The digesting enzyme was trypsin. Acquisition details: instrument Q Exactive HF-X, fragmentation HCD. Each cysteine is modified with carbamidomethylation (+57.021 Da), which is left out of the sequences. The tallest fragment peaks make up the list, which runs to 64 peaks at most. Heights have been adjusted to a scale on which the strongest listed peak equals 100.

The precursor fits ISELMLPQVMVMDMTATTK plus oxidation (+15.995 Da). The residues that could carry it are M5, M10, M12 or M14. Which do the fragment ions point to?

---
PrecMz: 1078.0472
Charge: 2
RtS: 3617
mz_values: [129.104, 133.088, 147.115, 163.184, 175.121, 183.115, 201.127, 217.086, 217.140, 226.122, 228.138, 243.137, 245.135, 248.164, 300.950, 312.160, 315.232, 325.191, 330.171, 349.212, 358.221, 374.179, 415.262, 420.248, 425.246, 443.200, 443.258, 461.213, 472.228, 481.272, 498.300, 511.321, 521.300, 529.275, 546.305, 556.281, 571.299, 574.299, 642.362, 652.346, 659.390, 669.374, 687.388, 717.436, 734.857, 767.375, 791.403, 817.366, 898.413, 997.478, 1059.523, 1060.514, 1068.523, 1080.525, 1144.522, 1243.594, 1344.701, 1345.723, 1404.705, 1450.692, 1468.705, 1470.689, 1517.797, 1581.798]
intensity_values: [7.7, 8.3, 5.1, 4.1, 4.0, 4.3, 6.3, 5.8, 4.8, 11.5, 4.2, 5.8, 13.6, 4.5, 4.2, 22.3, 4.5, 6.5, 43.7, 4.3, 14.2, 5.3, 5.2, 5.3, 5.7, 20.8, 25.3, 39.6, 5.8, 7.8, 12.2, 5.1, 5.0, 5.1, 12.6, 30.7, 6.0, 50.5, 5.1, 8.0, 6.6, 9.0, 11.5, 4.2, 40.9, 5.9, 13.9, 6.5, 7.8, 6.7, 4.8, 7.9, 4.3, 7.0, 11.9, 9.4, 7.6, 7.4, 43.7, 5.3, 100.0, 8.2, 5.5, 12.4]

y8 at 898.413 and y9 at 997.478 can be matched with the modification on M10, but not with it on M12. It is M10, and not M14, that fits y6 at 652.346, y8 at 898.413 and y9 at 997.478. Checked against b5 at 574.299, y13++ at 734.857 and y13 at 1468.705: M10 fits, no fit for M5. ISELMLPQVM(ox)VMDMTATTK, modified at M10.

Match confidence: 99%
Fragment annotation: y1-H2O (129.104) | y1 (147.115) | b2-H2O (183.115) | b2 (201.127) | int SE (217.086) | int LM-CO (217.140) | int PQ (226.122) | int QV (228.138) | int EL (243.137) | int LM (245.135) | y2 (248.164) | b3-H2O (312.160) | int PQV (325.191) | b3 (330.171) | y3 (349.212) | int LML (358.221) | int ELM (374.179) | a4 (415.262) | y4 (420.248) | b4-H2O (425.246) | b4 (443.258) | int SELM (461.213) | int PQVM(ox) (472.228) | y5 (521.300) | a5 (546.305) | b5-H2O (556.281) | int PQVM(ox)V (571.299) | b5 (574.299) | y6 (652.346) | a6 (659.390) | b6-H2O (669.374) | b6 (687.388) | y13++ (734.857) | y7 (767.375) | y14++ (791.403) | y8 (898.413) | y9 (997.478) | y10-CH4SO (1080.525) | y10 (1144.522) | y11 (1243.594) | y13-CH4SO (1404.705) | y13-H2O (1450.692) | y13 (1468.705) | y14-CH4SO (1517.797) | y14 (1581.798)